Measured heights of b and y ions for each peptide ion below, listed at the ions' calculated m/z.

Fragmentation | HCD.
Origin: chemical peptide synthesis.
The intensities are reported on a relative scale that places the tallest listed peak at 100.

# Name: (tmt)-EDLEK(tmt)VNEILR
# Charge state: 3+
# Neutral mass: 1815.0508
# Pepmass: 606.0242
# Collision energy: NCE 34
175.119|100 y1
474.240|67 b2
537.316|33 b5²⁺
671.916|100 y9²⁺
708.393|100 b8²⁺
764.935|67 b9²⁺
821.477|67 b10²⁺
$$$$

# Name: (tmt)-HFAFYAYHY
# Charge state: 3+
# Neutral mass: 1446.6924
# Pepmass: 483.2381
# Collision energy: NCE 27
182.081|10 y1
184.118|5 b1²⁺
257.652|48 b2²⁺
293.171|46 b3²⁺
319.140|48 y2
358.656|3 y5²⁺
366.705|16 b4²⁺
367.229|100 b1
432.190|4 y6²⁺
448.237|17 b5²⁺
482.203|17 y3
514.298|37 b2
553.241|42 y4
585.335|71 b3
716.304|50 y5
732.403|32 b4
863.372|41 y6
895.466|4 b5
934.409|10 y7
966.503|12 b6
1081.478|1 y8
1129.567|3 b7
$$$$

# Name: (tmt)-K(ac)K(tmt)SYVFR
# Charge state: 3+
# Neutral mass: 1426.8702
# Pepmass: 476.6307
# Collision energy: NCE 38
175.119|100 y1
200.642|1 b1²⁺
322.187|9 y2
379.270|16 b2²⁺
400.276|15 b1
421.256|6 y3
422.786|34 b3²⁺
504.318|93 b4²⁺
514.808|23 y6²⁺
553.852|74 b5²⁺
584.319|6 y4
627.387|31 b6²⁺
671.351|12 y5
$$$$

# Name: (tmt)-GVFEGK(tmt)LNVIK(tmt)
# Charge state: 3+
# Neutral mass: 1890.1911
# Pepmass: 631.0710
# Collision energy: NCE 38
287.192|36 b1
376.276|100 y1
386.260|48 b2
489.360|59 y2
533.328|20 b3
538.829|49 b6²⁺
586.910|7 y6²⁺
588.428|28 y3
595.371|31 b7²⁺
615.421|66 y7²⁺
652.392|77 b8²⁺
662.371|37 b4
679.942|18 y8²⁺
701.927|56 b9²⁺
719.393|6 b5
753.476|32 y9²⁺
758.469|33 b10²⁺
803.011|11 y10²⁺
815.555|21 y5
1076.651|2 b6
1229.835|3 y7
1505.946|2 y9
$$$$

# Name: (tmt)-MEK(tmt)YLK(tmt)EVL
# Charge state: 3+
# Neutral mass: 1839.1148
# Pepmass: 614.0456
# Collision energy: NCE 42
132.102|11 y1
231.170|48 y2
361.211|80 b1
424.259|59 b3²⁺
490.253|100 b2
505.791|100 b4²⁺
562.333|98 b5²⁺
675.942|43 y7²⁺
717.471|89 y4
740.463|57 y8²⁺
740.962|35 b6²⁺
805.483|19 b7²⁺
830.555|48 y5
847.511|26 b3
993.618|41 y6
1010.575|30 b4
1123.659|20 b5
$$$$

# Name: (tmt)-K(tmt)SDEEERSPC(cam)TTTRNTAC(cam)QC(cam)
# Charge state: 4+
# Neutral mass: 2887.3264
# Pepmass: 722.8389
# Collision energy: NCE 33
179.048|73 y1
294.218|14 b1²⁺
307.107|19 y2
395.247|100 b3²⁺
444.910|26 b7³⁺
459.768|13 b4²⁺
467.138|14 y3
473.921|22 b8³⁺
524.290|46 b5²⁺
559.615|5 b10³⁺
588.811|18 b6²⁺
593.298|6 b11³⁺
626.980|7 b12³⁺
712.697|6 b14³⁺
808.073|17 b17³⁺
856.867|9 y14²⁺
861.416|30 b18³⁺
889.443|5 b11²⁺
904.102|45 b19³⁺
921.388|24 y15²⁺
1050.431|28 y17²⁺
1151.460|4 y19²⁺
1469.593|6 y12
$$$$

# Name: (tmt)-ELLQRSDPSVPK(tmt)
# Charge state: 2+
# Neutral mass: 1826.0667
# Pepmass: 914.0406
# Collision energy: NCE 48
359.213|100 b1
376.276|23 y1
472.297|75 b2
473.328|74 y2
536.303|6 b7²⁺
572.397|2 y3
585.381|46 b3
713.440|20 b4
756.482|5 y5
869.541|4 b5
956.573|3 b6
1071.600|24 b7
$$$$

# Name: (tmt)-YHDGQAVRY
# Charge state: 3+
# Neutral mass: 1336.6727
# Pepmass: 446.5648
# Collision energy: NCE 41
182.081|2 y1
265.650|34 b2²⁺
323.163|28 b3²⁺
338.182|11 y2
351.674|13 b4²⁺
393.234|100 b1
415.703|6 b5²⁺
437.251|12 y3
451.222|1 b6²⁺
508.288|28 y4
530.292|38 b2
636.346|7 y5
645.319|20 b3
693.368|20 y6
702.341|7 b4
808.395|8 y7
$$$$

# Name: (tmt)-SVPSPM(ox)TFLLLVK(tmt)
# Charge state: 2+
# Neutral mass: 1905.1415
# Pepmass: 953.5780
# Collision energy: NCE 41
317.202|100 b1
376.276|52 y1
416.271|71 b2
475.344|35 y2
588.428|32 y3
600.355|25 b4
701.512|24 y4
814.596|14 y5
961.665|20 y6
1062.712|6 y7
1205.644|2 b9
$$$$

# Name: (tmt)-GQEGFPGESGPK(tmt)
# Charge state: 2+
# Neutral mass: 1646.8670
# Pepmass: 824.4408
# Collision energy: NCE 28
287.192|11 b1
376.276|4 y1
415.250|15 b2
450.753|3 y7²⁺
473.328|24 y2
530.350|19 y3
544.293|34 b3
601.314|21 b4
617.382|40 y4
748.383|100 b5
803.446|9 y6
900.499|96 y7
1031.500|17 b8
1047.567|4 y8
1104.589|22 y9
1118.532|5 b9
1175.553|9 b10
1233.631|4 y10
$$$$

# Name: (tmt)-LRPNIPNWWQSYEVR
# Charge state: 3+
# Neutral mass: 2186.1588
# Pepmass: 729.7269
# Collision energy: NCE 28
175.119|33 y1
274.187|100 y2
610.859|33 b8²⁺
957.497|67 b13²⁺
$$$$

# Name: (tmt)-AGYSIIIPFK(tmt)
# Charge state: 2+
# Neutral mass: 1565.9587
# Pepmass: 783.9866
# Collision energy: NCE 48
301.207|41 b1
358.229|50 b2
376.276|50 y1
521.292|50 b3
608.324|100 b4
620.397|41 y3
721.408|41 b5
733.481|4 y4
834.492|12 b6
947.576|1 b7
$$$$